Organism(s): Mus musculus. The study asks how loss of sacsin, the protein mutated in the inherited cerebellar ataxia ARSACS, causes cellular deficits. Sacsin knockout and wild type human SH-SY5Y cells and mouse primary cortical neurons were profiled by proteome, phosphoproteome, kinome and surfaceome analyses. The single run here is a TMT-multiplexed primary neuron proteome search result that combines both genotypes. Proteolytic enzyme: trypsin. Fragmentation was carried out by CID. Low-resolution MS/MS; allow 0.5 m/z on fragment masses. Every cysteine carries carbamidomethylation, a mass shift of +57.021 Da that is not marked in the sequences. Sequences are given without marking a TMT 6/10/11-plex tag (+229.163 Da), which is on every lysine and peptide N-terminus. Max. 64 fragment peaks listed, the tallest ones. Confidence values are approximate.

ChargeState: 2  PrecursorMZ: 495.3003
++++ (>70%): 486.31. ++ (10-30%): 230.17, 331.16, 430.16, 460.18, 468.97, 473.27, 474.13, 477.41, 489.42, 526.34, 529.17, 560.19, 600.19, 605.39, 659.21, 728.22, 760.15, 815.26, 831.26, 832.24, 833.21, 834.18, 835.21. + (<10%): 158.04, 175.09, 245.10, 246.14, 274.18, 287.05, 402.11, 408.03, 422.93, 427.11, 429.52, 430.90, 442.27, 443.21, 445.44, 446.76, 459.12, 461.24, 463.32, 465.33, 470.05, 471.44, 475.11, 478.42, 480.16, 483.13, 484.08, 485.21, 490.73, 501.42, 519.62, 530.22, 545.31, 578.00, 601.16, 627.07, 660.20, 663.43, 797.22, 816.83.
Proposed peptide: TVVAQSR, probability 95%
Modified residues: only the fixed ones; Molecular formula: C39[13C]4H77N12[15N]O13; Theoretical neutral mass: 988.5868 Da; Mass error: -0.8 ppm; Share of listed intensity explained: 41%; Backbone bonds with an ion: 6 of 6; Source protein: 480-kDa ankyrinG (Ank3, W6PPR4); Location: 2684-2690; Precursor neutral mass: 988.586 Da; Order not fixed by the main ion series: none
Fragment annotation: y1 = 175.09, y5 = 560.19, y6 = 659.21, b1 = 331.16, b2 = 430.16, b3 = 529.17, b4 = 600.19, b5 = 728.22, b6 = 815.26, b6-H2O = 797.22, a2 = 402.11, parent-H2O^2 = 486.31, b3+i = 530.22, b4+i = 601.16, y6+i = 660.20